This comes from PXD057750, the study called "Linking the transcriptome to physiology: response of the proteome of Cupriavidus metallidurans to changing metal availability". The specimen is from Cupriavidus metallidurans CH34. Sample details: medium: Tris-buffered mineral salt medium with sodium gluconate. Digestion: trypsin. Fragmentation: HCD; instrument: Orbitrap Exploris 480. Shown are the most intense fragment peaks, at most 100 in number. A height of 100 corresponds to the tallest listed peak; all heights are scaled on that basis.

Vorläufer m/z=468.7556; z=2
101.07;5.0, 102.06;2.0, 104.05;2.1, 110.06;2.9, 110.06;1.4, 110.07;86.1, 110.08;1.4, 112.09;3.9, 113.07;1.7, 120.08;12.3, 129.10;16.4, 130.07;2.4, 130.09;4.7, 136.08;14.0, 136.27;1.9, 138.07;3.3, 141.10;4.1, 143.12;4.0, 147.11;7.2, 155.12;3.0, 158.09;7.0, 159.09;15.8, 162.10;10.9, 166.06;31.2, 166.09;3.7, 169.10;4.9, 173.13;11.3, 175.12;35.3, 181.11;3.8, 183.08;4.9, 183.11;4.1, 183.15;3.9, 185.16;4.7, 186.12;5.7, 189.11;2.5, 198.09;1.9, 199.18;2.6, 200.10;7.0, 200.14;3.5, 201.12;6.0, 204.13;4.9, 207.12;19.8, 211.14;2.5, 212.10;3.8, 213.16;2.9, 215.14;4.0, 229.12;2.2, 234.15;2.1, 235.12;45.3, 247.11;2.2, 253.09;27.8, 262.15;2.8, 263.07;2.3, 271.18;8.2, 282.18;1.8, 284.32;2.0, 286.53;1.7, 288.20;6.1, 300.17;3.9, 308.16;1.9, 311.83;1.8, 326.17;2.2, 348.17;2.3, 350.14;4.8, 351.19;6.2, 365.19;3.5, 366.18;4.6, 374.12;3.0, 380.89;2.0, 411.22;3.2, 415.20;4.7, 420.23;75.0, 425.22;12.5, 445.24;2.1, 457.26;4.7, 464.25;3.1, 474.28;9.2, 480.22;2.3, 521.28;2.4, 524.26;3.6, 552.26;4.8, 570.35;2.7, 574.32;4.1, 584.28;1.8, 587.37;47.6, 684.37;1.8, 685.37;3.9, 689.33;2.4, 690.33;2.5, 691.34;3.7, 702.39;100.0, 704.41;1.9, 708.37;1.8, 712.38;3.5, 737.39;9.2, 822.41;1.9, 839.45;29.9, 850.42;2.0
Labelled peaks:
- 175.12: y1 +R
- 288.20: y2 +L
- 474.28: y3 +W
- 587.37: y4 +L
- 702.39: y5 +D
- 839.45: y6 +H
- 420.23: y6^2+
- 235.12: b2 +PH
- 350.14: b3 +D
- 158.09: y1-NH3
- 271.18: y2-NH3
- 457.26: y3-NH3
- 685.37: y5-NH3
- 411.22: y6-H2O^2+
- 207.12: a2
- 201.12: internal DL-CO
- 229.12: internal DL
- 253.09: internal HD
- 300.17: internal LW
- 366.18: internal HDL
- 415.20: internal DLW
- 552.26: internal HDLW
- 110.07: immonium H
- 112.09: immonium R-NH3
- 159.09: immonium W
Interpretation: PHDLWLR
P(correct): 99%
Monoisotopic mass: 935.4977 Da | Intensity explained: 64% | Bond coverage: 6 of 6 | Protein match: Shikimate kinase (aroK, Q1LI87) | Residues: 138-144 | Precursor neutral mass: 935.497 Da | Specificity: one end was not made by the enzyme | Order not fixed by the main ion series: none